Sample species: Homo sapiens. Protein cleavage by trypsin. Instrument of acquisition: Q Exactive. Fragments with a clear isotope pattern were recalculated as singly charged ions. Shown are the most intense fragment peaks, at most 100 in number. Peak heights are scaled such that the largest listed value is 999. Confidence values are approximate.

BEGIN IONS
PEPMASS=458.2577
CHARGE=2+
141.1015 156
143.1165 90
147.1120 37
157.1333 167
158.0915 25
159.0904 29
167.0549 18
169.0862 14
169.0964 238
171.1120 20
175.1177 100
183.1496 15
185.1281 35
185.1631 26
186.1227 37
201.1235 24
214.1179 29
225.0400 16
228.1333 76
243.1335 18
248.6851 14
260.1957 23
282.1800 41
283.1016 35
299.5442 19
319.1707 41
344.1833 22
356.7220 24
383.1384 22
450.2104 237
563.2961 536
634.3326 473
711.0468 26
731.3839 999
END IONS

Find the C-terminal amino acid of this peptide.
Arginine, symbol R.

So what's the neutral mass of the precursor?
First m/z − 1.00728, then × 2: 914.501 Da.

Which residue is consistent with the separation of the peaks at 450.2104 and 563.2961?
The step is 113.0857; leucine or isoleucine (L/I) has residue mass 113.0841 and matches it.

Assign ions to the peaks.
{"int. PA-CO": 141.1015, "a2": 157.1333, "y1-NH3": 158.0915, "int. PA": 169.0964, "y1": 175.1177, "b2": 185.1281, "b3": 282.1800, "y3": 319.1707, "y4": 450.2104, "y5": 563.2961, "y6": 634.3326, "y7": 731.3839}

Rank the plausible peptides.
AIPAIMSGR (high)

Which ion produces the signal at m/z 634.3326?
m/z 634.3326 = y6; the last 6 residues (AIMSGR), charge 1+.